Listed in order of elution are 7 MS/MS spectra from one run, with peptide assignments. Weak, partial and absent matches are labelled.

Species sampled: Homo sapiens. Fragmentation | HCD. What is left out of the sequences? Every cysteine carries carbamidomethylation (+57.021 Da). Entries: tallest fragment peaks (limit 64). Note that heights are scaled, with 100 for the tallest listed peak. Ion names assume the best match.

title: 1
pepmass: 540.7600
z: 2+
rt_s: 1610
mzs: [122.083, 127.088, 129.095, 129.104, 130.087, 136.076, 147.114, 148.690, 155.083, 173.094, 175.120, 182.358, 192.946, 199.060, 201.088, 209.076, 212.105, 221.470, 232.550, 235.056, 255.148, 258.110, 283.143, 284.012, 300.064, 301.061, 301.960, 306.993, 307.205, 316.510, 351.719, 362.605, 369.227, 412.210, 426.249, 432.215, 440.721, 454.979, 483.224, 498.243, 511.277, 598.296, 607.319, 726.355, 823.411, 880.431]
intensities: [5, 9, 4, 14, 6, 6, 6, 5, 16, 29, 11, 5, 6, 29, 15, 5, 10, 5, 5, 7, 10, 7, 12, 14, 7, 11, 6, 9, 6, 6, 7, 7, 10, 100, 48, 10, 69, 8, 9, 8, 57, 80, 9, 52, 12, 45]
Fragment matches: internal-GP-CO (127.088), internal-GP (155.083), a2 (173.094), y1 (175.120), b2 (201.088), internal-GPG (212.105), y2-NH3 (255.148), b3 (258.110), internal-GPGA (283.143), y3 (369.227), y9++ (412.210), y4 (426.249), y10++ (440.721), b6 (483.224), y6 (598.296), y8 (726.355), y9 (823.411), y10 (880.431)
Top hit: AEGPGAGDGPPR
Reliability: 99%
Elemental formula: C44H69N15O17
Organism: Homo sapiens

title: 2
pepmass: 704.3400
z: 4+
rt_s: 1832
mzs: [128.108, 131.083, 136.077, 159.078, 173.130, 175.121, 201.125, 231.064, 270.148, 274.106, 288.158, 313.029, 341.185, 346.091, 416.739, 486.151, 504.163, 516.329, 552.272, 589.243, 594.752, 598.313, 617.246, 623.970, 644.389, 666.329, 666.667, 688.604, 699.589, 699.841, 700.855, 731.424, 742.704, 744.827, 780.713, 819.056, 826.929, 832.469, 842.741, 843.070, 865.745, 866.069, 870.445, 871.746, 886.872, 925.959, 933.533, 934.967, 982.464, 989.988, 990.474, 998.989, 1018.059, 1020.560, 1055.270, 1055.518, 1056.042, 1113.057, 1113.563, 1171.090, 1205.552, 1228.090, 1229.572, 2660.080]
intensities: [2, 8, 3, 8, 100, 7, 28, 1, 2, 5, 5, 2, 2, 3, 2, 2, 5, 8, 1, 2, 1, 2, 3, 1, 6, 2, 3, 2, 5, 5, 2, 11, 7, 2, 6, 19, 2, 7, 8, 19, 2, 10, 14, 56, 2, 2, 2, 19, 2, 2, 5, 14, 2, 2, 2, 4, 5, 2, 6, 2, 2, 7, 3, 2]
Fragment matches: immonium Y (136.077), a2 (173.130), b2 (201.125), b3-H2O (270.148), b3 (288.158), b4-H2O (341.185), b6 (589.243), y16+++ (666.667), precursor-H2O++++ (699.841), y18+++ (742.704), y21+++ (843.070), y17++ (1056.042), y18++ (1113.563), y19++ (1171.090)
Top hit: SISADDDLQESSRRPQRKSLYESF
Reliability: 90%
Elemental formula: C118H188N36O44
Organism: Homo sapiens

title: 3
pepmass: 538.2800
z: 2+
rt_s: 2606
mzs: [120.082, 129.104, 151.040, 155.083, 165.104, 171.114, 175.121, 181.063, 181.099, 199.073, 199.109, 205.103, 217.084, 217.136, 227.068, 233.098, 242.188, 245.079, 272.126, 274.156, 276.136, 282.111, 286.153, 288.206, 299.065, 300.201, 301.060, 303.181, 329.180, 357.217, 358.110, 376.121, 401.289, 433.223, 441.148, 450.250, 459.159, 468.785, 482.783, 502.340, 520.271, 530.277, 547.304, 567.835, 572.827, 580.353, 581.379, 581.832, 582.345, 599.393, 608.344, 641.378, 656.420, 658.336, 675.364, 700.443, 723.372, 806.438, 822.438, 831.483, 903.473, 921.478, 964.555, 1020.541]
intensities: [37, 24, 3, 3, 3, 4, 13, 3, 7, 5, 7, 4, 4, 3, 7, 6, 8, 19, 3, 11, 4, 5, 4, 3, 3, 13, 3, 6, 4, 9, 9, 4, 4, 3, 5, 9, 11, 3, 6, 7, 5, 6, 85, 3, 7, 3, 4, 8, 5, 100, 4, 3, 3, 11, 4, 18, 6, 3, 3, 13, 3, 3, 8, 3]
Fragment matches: y1 (175.121), a2 (217.084), b2-H2O (227.068), b2 (245.079), y2 (288.206), y5++ (300.201), b3-H2O (358.110), b3 (376.121), y3 (401.289), b4-H2O (459.159), y4 (502.340), y5-H2O (581.379), y5 (599.393), y6 (700.443), y7 (831.483)
Top hit: EDMTPTLLR
Reliability: 99%
Elemental formula: C45H78N12O16S
Organism: Homo sapiens

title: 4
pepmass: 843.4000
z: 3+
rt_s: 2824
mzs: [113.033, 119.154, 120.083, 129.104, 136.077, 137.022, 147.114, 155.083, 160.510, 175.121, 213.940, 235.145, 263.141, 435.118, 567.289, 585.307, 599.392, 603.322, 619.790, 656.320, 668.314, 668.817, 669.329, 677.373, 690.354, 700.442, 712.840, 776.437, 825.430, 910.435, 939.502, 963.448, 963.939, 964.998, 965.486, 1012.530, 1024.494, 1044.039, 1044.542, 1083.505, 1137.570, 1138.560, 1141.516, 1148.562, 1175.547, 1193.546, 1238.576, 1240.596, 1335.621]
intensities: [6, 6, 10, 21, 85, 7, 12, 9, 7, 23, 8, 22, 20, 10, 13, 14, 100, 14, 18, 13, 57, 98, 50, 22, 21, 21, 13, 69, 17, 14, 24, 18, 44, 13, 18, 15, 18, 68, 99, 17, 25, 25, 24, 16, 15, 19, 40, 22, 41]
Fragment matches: immonium Y (136.077), y1 (175.121), y11++ (619.790), y12++ (668.314), y16++ (963.939), b17-NH3++ (1024.494), b8-H2O (1175.547), b8 (1193.546), y11 (1238.576), y12 (1335.621)
Top hit: [Carbamyl]-REICNKYWPTLVSTGDTECR
Reliability: 60%

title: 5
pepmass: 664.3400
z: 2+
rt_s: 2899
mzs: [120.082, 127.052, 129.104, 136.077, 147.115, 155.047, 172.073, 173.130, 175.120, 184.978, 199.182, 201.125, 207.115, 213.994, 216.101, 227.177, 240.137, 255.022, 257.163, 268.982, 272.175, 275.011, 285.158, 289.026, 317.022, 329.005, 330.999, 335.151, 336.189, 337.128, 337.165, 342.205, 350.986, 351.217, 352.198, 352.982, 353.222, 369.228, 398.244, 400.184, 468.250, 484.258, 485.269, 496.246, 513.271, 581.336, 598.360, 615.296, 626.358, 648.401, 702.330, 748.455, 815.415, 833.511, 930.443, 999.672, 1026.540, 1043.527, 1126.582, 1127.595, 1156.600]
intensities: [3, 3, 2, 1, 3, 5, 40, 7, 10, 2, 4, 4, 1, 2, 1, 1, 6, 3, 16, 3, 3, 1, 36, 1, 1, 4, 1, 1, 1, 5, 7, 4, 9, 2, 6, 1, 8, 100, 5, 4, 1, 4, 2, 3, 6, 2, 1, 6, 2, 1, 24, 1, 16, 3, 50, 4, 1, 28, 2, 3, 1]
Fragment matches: b2-NH3 (155.047), b2 (172.073), internal-LS-CO (173.130), y1 (175.120), internal-II-CO (199.182), internal-LS (201.125), internal-II (227.177), a3 (257.163), y2 (272.175), b3 (285.158), internal-IID (342.205), y3-H2O (351.217), y3-NH3 (352.198), y3 (369.228), b4 (398.244), y4 (484.258), b5-NH3 (496.246), b5 (513.271), a6 (598.360), y5 (615.296), b6 (626.358), y6 (702.330), y7 (815.415), y8 (930.443), y9 (1043.527)
Top hit: GNIIDLSMDPPR
Reliability: 99%
Elemental formula: C56H94N16O19S
Organism: Homo sapiens

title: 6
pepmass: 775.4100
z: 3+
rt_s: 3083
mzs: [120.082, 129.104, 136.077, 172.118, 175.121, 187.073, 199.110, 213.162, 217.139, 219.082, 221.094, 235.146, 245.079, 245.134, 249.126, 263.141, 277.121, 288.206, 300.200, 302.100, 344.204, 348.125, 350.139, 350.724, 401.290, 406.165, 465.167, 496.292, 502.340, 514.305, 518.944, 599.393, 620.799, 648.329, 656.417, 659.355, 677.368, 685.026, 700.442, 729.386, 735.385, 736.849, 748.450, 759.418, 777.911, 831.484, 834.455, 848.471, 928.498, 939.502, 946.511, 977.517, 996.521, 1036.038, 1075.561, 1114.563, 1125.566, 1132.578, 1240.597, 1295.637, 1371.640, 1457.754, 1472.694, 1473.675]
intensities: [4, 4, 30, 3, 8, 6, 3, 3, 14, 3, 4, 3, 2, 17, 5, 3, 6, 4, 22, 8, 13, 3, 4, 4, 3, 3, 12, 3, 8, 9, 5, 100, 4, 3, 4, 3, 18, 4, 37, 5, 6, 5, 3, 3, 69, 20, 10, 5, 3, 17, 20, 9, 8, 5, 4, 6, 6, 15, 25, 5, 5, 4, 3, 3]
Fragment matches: immonium Y (136.077), y1 (175.121), internal-GE (187.073), internal-TP (199.110), internal-YG (221.094), internal-YV-CO (235.146), internal-ED (245.079), internal-YV (263.141), y2 (288.206), y5++ (300.200), internal-GED (302.100), internal-DMT (348.125), internal-YGE (350.139), y6++ (350.724), y3 (401.290), internal-YGED (465.167), y4 (502.340), y5 (599.393), y11++ (648.329), y6 (700.442), y7 (831.484), y8-H2O (928.498), y8 (946.511), y18++ (1036.038), y9 (1075.561), y10-H2O (1114.563), y10 (1132.578), y11 (1295.637)
Top hit: PRKGNTLYVYGEDMTPTLLR
Reliability: 99%
Elemental formula: C103H166N28O31S
Organism: Homo sapiens

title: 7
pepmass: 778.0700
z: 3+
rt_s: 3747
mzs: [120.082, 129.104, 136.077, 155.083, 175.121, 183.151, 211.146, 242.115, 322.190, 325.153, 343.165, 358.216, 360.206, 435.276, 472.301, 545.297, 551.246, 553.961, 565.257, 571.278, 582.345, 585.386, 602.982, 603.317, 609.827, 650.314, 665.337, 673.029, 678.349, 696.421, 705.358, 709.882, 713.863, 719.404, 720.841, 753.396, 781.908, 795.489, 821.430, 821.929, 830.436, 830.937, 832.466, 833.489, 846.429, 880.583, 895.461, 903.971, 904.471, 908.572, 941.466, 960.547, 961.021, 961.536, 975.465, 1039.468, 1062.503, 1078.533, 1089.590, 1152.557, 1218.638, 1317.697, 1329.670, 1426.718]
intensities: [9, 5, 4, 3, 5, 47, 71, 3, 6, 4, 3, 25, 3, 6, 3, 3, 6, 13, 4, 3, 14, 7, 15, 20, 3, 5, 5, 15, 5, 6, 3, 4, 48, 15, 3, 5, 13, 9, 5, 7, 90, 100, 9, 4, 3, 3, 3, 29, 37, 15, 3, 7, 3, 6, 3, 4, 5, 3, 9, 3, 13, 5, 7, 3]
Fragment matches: immonium F (120.082), y1 (175.121), internal-PGS (242.115), y2 (322.190), internal-PGST (343.165), internal-PLF (358.216), y5++ (360.206), y3 (435.276), y8++ (545.297), internal-PGSTVE (571.278), y4 (582.345), y9++ (609.827), y17+++ (673.029), y11++ (709.882), y5 (719.404), y12++ (753.396), y13++ (781.908), y14-H2O++ (821.430), y14-NH3++ (821.929), y14++ (830.436), y14++ 13C (830.937), y15-NH3++ (895.461), y15++ (903.971), y15++ 13C (904.471), y7 (960.547), y8 (1089.590), y9 (1218.638), y10 (1317.697)
Top hit: TGRPLFPGSTVEEQLHFIFR as its M+1 isotope
Reliability: 90%
Elemental formula: C108H163N29O29
Organism: Homo sapiens